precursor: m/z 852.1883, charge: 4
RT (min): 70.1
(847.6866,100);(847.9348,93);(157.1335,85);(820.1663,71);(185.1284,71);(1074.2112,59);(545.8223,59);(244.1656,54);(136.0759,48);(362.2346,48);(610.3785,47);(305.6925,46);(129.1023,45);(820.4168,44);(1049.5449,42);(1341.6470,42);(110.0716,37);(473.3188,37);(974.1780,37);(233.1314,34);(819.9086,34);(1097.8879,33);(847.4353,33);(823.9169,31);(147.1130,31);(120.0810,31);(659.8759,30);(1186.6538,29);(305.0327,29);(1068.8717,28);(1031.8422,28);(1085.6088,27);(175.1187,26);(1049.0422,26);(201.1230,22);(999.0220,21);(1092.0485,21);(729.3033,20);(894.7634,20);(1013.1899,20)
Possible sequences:
#1 LAADDFRVKYETELAMRQSVENDIHGLRK selected as M+1 (45%)
#2 LAADDFRVKYETELAMRQSVEN(deam)DIHGLRK (30%)
#3 LAADDFRVKYETELAMRQ(deam)SVENDIHGLRK (15%)
From protein: Keratin, type I cytoskeletal 18 (KRT18, P05783) | Position in protein: 159-187 | Species: Homo sapiens | Observed mass: 3404.724 Da (M+1 peak)
Annotation (top candidate):
* 110.07 = imm(H)
* 120.08 = imm(F)
* 129.10 = y1-H2O
* 136.08 = imm(Y)
* 147.11 = y1
* 157.13 = a2
* 185.13 = b2
* 305.69 = y5 2+
* 362.23 = y6 2+
* 473.32 = y4
* 610.38 = y5
* 847.44 = precursor-H2O 4+
* 847.69 = precursor-NH3 4+
* 847.93 = precursor-NH3 4+ 13C
* 894.76 = b23 3+
* 1049.04 = y18 2+
* 1049.54 = y18 2+ 13C
* 1074.21 = y27 3+
* 1097.89 = y28 3+
* 1341.65 = b23 2+

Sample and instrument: Material from Homo sapiens was analysed. Peptides were generated by digestion with trypsin. Fragmentation technique: HCD.